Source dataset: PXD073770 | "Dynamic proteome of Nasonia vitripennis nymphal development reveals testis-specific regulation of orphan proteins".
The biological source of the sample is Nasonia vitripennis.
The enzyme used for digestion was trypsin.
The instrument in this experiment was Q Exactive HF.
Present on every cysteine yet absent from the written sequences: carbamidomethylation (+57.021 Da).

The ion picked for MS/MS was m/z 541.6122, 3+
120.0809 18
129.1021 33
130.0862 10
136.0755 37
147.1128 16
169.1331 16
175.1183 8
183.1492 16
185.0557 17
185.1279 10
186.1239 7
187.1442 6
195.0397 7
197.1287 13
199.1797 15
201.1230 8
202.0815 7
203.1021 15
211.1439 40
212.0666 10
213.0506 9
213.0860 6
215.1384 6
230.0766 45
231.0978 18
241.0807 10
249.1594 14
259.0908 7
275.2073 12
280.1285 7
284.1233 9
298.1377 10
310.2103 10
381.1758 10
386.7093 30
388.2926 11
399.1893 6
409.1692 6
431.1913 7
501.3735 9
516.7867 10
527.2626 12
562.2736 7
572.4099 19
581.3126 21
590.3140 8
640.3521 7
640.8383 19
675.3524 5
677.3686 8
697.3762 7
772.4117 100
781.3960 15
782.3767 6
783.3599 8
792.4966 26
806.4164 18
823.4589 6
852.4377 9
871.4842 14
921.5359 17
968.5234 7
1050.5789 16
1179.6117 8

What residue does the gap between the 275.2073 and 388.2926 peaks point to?
Gap 113.0853: leucine or isoleucine (L/I), residue mass 113.0841.

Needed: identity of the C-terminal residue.
Lysine, symbol K.

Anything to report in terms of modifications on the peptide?
None to report.

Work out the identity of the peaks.
y1 = 147.11; y2 = 275.21; y3 = 388.29; y4 = 501.37; y5 = 572.41; y7 = 792.50; y8 = 921.54; y9 = 1050.58; y10 = 1179.61; y10++ = 590.31; y11++ = 640.84; y12++ = 697.38; b2 = 230.08; y1-H2O = 129.10; y1-NH3 = 130.09; y9-H2O++ = 516.79; y10-H2O++ = 581.31; b2-H2O = 212.07; b2-NH3 = 213.05; a2 = 202.08; Imm-Y = 136.08

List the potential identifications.
DNLTEEEGYALLKK
Confidence in the match: 0.99

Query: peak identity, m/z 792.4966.
m/z 792.4966: y7, the last 7 residues (GYALLKK), charge 1+.

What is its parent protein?
Proteasome subunit beta (100116234, A0A7M7GBC3), residues 149 to 162.